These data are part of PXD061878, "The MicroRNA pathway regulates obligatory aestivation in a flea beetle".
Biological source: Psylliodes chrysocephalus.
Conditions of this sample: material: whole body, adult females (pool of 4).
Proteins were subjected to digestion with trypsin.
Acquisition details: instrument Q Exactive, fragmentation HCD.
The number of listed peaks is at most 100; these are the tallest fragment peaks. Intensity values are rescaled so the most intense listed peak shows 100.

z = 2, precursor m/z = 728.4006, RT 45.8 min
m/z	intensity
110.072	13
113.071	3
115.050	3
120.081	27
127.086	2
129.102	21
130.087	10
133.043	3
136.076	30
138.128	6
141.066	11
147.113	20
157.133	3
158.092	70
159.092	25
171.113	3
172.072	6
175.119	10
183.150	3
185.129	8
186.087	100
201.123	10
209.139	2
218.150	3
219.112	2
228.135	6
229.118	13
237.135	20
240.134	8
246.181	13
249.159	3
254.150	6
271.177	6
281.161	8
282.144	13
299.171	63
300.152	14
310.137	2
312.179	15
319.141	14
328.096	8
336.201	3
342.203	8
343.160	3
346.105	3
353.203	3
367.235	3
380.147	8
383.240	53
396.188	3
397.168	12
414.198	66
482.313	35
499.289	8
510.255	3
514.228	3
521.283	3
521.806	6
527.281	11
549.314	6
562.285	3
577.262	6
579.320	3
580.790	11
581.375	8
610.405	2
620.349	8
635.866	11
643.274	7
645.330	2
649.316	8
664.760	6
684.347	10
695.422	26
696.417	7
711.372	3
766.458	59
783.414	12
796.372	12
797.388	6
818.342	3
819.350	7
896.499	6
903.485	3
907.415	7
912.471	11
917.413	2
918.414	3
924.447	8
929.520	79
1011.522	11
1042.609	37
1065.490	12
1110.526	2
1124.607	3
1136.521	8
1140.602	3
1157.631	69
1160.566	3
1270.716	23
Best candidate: NALDLYANVVHVK (0.99)
Mods: none | Calculated mass: 1454.7882 Da | Mass error: -1.0 ppm | Explained intensity: 70% | Cleavages seen: 11 of 12 | Organism: Psylliodes chrysocephalus | Order not fixed by the main ion series: N1-A2
Peaks accounted for: 110.072 = imm H | 129.102 = y1-H2O | 130.087 = y1-NH3 | 136.076 = imm Y | 147.113 = y1 | 157.133 = AL-CO internal | 158.092 = a2 | 185.129 = AL internal | 186.087 = b2 | 201.123 = LD-CO internal | 209.139 = VH-CO internal | 229.118 = LD internal | 237.135 = VH internal | 246.181 = y2 | 271.177 = a3 | 281.161 = b3-H2O | 282.144 = b3-NH3 | 299.171 = b3 | 336.201 = VVH internal | 342.203 = LDL internal | 383.240 = y3 | 396.188 = b4-H2O | 397.168 = b4-NH3 | 414.198 = b4 | 482.313 = y4 | 499.289 = a5 | 510.255 = b5-NH3 | 521.806 = y9 2+ | 527.281 = b5 | 579.320 = y10 2+ | 581.375 = y5 | 635.866 = y11 2+ | 695.422 = y6 | 766.458 = y7 | 929.520 = y8 | 1042.609 = y9 | 1140.602 = y10-NH3 | 1157.631 = y10 | 1270.716 = y11